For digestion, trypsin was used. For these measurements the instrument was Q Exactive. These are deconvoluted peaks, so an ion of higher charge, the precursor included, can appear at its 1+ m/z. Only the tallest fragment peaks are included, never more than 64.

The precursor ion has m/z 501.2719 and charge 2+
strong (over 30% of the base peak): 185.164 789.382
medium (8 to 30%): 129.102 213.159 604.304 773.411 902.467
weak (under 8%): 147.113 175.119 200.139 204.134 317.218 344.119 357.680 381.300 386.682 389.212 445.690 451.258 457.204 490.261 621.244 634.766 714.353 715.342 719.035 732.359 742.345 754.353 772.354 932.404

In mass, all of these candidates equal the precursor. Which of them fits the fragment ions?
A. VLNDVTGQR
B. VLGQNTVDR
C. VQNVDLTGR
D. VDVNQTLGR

Pick B, VLGQNTVDR. Match counts for b and y ions: 4 for A, 8 for B, 2 for C and 2 for D.

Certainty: high, 99%
Fragment annotation:
- y_1, 175.119
- a_2, 185.164
- b_2, 213.159
- y_6-H2O++, 357.680
- y_7-NH3++, 386.682
- y_3, 389.212
- y_4, 490.261
- y_5, 604.304
- y_6-H2O, 714.353
- y_6-NH3, 715.342
- y_6, 732.359
- y_7-NH3, 772.354
- y_7, 789.382
- y_8, 902.467